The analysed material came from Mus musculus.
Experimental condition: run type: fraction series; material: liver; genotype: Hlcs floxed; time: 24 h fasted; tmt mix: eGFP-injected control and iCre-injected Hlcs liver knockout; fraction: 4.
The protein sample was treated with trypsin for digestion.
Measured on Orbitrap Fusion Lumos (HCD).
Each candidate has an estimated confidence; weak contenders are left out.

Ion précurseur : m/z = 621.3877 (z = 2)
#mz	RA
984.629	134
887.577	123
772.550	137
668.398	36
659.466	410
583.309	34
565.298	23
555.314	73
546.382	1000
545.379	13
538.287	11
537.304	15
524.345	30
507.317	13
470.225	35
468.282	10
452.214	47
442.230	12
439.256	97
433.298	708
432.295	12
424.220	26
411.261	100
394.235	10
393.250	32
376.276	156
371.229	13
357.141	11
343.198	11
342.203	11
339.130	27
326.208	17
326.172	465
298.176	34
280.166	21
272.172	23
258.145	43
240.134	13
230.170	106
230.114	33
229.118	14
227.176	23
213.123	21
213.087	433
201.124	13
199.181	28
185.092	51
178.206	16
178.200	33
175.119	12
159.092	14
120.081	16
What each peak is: y1 +K(tmt) (376.276); y2 +G (433.298); y3 +L (546.382); y4 +I (659.466); y5 +L (772.550); y6 +D (887.577); y7 +P (984.629); b3 +SGL (258.145); b5 +PD (470.225); b6 +L (583.309); b3-H2O (240.134); b5-H2O (452.214); b6-H2O (565.298); a5 (442.230); a6 (555.314); int(PD-CO) (185.092); int(LI-CO) (199.181); int(DL-CO) (201.124); int(PD) (213.087); int(LI) (227.176); int(DL) (229.118); int(LPD) (326.172); int(DLI) (342.203); int(LPDL) (439.256); tag ion (230.170)
Peptide: SGLPDLILGK(tmt)
ID confidence: 99%
Close rivals: n/a
PTMs: a TMT 6/10/11-plex tag on K10 | Formula: C54[13C]4H101N12[15N]O16 | Calculated mass: 1240.7594 Da | Error: +1.2 ppm | Cleavages seen: 7 of 9 | Source protein: Epidermal growth factor receptor substrate 15 (Eps15, P42567) | Position in protein: 46-55 | Precursor neutral mass: 1240.761 Da | Order taken from the database: S1-L3